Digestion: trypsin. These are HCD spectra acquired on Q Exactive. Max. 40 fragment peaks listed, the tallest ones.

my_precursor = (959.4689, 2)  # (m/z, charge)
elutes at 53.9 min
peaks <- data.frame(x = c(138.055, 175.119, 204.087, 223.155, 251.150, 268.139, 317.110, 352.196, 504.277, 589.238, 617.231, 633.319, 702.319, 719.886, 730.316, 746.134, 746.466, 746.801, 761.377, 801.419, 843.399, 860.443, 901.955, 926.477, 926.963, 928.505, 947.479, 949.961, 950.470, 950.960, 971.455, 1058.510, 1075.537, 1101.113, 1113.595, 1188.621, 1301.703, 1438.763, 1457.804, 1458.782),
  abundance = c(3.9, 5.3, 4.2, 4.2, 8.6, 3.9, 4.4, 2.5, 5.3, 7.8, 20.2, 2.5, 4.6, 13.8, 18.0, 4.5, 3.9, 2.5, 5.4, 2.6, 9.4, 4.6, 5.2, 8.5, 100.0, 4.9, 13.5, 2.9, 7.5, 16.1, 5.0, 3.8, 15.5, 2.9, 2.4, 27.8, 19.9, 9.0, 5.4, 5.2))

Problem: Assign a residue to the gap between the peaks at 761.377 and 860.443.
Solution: The peaks are 99.066 apart, matching valine (V) with residue mass 99.068.

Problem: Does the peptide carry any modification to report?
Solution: No modifications to list.

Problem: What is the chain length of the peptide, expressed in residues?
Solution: The peptide has 16 residues.

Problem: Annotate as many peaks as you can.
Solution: y1 175.12, int. HL-28 223.16, int. HL 251.15, b3 317.11, y4 504.28, a5 589.24, b5 617.23, y5 633.32, a6 702.32, y12^2 719.89, b6 730.32, y6 761.38, y13^2 801.42, b7 843.40, y7 860.44, y15^2 901.96, y8 947.48, prec-18^2 950.47, prec-17^2 950.96, b8 971.46, y9 1075.54, y10 1188.62, y11 1301.70, y12 1438.76

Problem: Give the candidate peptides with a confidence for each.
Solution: DSNYHLLQSVQESLER, probability 0.99

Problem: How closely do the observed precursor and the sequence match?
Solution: That is an error of +0.2 ppm, since the calculated m/z is 959.4687.

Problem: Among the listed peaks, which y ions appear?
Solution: y1, y4, y5, y6, y7, y8, y9, y10, y11, y12, y13 and y15.